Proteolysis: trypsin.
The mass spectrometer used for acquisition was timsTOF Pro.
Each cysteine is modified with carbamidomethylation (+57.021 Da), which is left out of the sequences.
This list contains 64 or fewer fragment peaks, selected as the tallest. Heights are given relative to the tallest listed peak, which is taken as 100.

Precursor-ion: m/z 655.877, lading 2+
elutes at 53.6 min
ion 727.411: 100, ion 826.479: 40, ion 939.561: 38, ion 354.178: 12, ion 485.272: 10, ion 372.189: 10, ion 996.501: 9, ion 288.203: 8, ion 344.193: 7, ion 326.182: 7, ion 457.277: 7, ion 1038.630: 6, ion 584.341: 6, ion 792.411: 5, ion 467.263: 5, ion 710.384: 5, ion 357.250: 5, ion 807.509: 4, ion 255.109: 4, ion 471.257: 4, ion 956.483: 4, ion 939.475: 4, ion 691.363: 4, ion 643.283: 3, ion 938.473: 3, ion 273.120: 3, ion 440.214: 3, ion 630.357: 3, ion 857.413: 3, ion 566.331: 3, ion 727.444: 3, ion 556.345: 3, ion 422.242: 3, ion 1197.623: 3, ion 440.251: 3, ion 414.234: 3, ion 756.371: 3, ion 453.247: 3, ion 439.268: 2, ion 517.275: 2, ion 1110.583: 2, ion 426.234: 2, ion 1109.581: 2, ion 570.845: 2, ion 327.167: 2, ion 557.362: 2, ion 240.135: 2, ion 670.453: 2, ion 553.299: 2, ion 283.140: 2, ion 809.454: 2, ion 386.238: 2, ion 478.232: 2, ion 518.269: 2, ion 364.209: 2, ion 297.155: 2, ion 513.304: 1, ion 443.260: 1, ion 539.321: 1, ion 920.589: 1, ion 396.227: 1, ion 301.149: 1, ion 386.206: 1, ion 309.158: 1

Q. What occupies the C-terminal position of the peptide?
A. Arginine, written R.

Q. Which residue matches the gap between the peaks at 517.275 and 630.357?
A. Difference 113.082, in line with leucine or isoleucine (L/I) (residue mass 113.084).

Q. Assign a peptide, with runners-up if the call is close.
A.
#1 AGGSVIVPINDIR - 99%

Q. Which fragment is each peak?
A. 255.109 [b4-H2O], 273.120 [b4], 288.203 [y2], 301.149 [internal GGSV], 344.193 [a5], 354.178 [b5-H2O], 364.209 [y6^2], 372.189 [b5], 386.206 [y3-NH3], 440.214 [internal PIND], 457.277 [a6], 467.263 [b6-H2O], 485.272 [b6], 517.275 [y4], 553.299 [internal PINDI], 556.345 [a7], 566.331 [b7-H2O], 584.341 [b7], 630.357 [y5], 710.384 [y6-NH3], 727.411 [y6], 809.454 [y7-NH3], 826.479 [y7], 939.561 [y8], 1038.630 [y9]

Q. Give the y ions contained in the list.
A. y2, y4, y5, y6, y7, y8 and y9.

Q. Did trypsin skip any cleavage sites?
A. The peptide contains none.